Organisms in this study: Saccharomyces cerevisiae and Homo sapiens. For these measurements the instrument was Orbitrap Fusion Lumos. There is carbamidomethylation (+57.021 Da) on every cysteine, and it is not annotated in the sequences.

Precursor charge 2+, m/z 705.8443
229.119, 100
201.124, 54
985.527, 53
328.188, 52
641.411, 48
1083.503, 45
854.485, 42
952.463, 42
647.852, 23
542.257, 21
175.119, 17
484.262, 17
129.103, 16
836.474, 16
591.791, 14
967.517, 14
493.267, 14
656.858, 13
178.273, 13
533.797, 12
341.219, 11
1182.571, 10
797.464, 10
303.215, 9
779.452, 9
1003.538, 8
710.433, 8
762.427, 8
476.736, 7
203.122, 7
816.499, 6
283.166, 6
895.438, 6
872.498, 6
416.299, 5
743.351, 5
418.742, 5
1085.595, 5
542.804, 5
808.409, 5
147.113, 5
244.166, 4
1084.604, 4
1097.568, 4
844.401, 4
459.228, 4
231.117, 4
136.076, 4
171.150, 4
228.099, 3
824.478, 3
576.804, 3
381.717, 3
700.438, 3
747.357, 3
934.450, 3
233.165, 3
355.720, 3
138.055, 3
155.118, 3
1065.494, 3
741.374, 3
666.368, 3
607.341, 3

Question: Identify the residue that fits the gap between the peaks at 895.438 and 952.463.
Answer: The peaks are 57.025 apart, matching glycine (G) with residue mass 57.021.

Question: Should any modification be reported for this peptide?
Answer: Yes. Modification(s): phosphorylation on S7.

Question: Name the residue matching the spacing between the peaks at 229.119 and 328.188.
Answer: The residue matching the gap of 99.069 is valine (V), residue mass 99.068.

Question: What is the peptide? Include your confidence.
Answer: DLVMGSS[Phospho]PQLKR [firm]

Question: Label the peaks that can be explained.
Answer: 175.119 = y1, 201.124 = a2, 203.122 = internal VM-CO, 229.119 = b2, 231.117 = internal VM, 303.215 = y2, 328.188 = b3, 355.720 = y6-H3PO4++, 416.299 = y3, 459.228 = b4, 476.736 = y8++, 493.267 = y9-H3PO4++, 542.257 = y9++, 542.804 = y10-H3PO4++, 591.791 = y10++, 641.411 = y5, 656.858 = precursor-H3PO4++, 710.433 = y6-H3PO4, 797.464 = y7-H3PO4, 808.409 = y6, 854.485 = y8-H3PO4, 895.438 = y7, 934.450 = y8-H2O, 952.463 = y8, 985.527 = y9-H3PO4, 1065.494 = y9-H2O, 1083.503 = y9, 1084.604 = y10-H3PO4, 1085.595 = y10-H3PO4 13C, 1182.571 = y10

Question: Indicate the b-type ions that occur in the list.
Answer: b2, b3 and b4.